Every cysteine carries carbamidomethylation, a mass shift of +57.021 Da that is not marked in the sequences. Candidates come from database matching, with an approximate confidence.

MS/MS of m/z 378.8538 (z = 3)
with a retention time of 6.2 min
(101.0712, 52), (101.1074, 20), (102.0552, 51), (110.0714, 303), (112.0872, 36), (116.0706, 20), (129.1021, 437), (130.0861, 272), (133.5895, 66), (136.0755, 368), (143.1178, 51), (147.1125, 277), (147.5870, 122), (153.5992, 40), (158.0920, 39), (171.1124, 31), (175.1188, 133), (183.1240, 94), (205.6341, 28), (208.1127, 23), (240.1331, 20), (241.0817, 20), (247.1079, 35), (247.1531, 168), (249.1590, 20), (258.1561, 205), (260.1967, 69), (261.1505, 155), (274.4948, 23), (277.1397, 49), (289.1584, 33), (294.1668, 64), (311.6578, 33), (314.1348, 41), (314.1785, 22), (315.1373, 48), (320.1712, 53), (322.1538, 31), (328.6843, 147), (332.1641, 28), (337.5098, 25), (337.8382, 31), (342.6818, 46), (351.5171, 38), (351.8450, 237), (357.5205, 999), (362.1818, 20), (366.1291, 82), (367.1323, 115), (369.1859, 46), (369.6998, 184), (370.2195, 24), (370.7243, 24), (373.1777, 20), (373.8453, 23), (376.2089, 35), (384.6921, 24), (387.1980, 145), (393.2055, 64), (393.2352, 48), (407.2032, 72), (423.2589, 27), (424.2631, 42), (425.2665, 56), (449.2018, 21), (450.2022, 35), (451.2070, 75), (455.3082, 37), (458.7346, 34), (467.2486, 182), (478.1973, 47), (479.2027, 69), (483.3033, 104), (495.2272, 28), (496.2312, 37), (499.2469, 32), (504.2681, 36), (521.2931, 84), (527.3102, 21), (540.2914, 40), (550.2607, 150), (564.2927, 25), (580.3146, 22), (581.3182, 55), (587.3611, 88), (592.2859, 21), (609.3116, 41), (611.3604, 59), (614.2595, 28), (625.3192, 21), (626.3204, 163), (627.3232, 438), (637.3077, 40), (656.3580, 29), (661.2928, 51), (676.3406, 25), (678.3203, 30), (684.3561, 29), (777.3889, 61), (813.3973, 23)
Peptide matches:
1. HRVQYEM[+15.9949]R, probability 0.99
Mods: oxidation on M7
Monoisotopic mass: 1133.5400 Da
Mass error: -0.4 ppm
Explained intensity: 43%
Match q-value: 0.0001
Taxon: Homo sapiens
Residues whose order the peaks leave open: none
Peak assignments: 175.1188 is y1 +R | 322.1538 is y2 +M[+15.9949] | 614.2595 is y4 +YE | 499.2469 is y7²⁺ +RVQ | 294.1668 is b2 +HR | 147.5870 is b2²⁺ | 393.2352 is b3 +V | 521.2931 is b4 +Q | 261.1505 is b4²⁺ | 684.3561 is b5 +Y | 342.6818 is b5²⁺ | 813.3973 is b6 +E | 407.2032 is b6²⁺ | 158.0920 is y1-NH3 | 258.1561 is y2-CH4SO | 387.1980 is y3-CH4SO | 550.2607 is y4-CH4SO | 678.3203 is y5-CH4SO | 777.3889 is y6-CH4SO | 467.2486 is y7-CH4SO²⁺ | 277.1397 is b2-NH3 | 376.2089 is b3-NH3 | 504.2681 is b4-NH3 | 656.3580 is a5 | 357.5205 is p-CH4SO³⁺ | 373.1777 is p-NH3³⁺ | 101.0712 is immonium Q | 102.0552 is immonium E | 110.0714 is immonium H | 112.0872 is immonium R-NH3 | 136.0755 is immonium Y

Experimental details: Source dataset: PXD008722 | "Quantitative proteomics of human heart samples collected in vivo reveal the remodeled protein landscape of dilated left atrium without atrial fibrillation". Sample: Homo sapiens. Tissue homogenized, TCA precipitated, reduced/alkylated, Lys-C/trypsin in-solution digest, C18 SepPak desalting, high-pH reversed-phase prefractionation into 12 fractions; nano-LC C18 1 h gradient, Q Exactive HF, positive ESI, data-dependent Top12 HCD. Sample details: material: right atrium biopsy; clinical group: mitral valve regurgitation; fraction: 12. The peptides result from digestion with trypsin. Fragment ions were generated by HCD.